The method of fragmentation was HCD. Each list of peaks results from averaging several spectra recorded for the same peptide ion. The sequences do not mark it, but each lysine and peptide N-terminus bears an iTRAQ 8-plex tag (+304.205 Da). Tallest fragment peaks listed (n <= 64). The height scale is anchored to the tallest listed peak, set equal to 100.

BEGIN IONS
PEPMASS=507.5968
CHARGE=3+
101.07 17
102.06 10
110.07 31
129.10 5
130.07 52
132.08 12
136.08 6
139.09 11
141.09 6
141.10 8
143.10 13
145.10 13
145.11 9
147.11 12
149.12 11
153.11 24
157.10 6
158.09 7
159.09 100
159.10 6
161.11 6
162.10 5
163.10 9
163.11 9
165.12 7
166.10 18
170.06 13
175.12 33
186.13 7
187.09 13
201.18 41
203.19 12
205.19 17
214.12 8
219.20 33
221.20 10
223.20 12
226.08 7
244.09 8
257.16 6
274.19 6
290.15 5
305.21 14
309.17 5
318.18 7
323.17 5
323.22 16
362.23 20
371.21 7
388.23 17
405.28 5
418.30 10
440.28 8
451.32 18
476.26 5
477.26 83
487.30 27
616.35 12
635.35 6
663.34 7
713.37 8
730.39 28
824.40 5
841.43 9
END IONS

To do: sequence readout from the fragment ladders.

The 3+ precursor ion, m/z 507.5968, has neutral mass 1519.769 Da.

Series: y; read from: C-terminus; start: water plus a proton (19.018):
y1 175.12: +156.10 = R
y2 274.19: +99.07 = V
y3 388.23: +114.04 = N
y4 487.30: +99.07 = V
y5 616.35: +129.05 = E
y6 730.39: +114.04 = N
Spacing between the final y ion and MH+: 790.39 = an unassigned stretch

b ions: N-terminus first, starting mass one proton (1.007):
b1 362.23: +361.22 = G with the terminal +304.21
b2 477.26: +115.03 = D
b3 663.34: +186.08 = W

The complement of y 730.39 lies 128.05 from b 663.34: Q

Peptide matched to the spectrum: GDWQNEVNVR, computed mass 1519.769 Da.

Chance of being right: 0.99
Fragment matches:
* 175.12 = y1
* 274.19 = y2
* 388.23 = y3
* 487.30 = y4
* 616.35 = y5
* 730.39 = y6
* 362.23 = b1
* 477.26 = b2
* 663.34 = b3
* 158.09 = y1-17
* 257.16 = y2-17
* 371.21 = y3-17
* 713.37 = y6-17
* 841.43 = y7-17
* 635.35 = a3
* 101.07 = Imm-Q
* 102.06 = Imm-E
* 159.09 = Imm-W
* 305.21 = intact tag